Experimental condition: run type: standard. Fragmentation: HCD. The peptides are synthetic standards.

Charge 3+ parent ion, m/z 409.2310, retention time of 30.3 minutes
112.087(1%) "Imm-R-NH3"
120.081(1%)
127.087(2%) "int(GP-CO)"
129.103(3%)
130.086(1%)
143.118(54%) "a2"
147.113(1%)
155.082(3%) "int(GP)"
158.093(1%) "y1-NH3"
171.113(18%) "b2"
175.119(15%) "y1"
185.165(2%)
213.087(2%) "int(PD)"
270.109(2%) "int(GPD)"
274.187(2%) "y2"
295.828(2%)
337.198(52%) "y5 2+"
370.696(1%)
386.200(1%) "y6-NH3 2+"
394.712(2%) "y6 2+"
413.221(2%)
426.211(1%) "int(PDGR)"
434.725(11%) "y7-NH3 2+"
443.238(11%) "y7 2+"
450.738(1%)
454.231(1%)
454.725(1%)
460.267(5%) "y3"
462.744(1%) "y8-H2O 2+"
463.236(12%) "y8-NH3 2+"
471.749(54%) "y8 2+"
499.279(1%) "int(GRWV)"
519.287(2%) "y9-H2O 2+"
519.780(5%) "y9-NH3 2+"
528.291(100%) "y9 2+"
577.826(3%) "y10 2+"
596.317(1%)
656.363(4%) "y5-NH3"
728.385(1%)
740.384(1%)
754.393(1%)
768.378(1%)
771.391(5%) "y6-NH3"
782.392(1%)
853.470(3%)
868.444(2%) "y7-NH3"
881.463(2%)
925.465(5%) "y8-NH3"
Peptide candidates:
* AVLGPDGRWVR (confidence 99%)
Modified residues: none
Formula: C55H88N18O14
Bond coverage: 9 of 10
Precursor neutral mass: 1224.671 Da
Residues the ladder does not order: G7-R8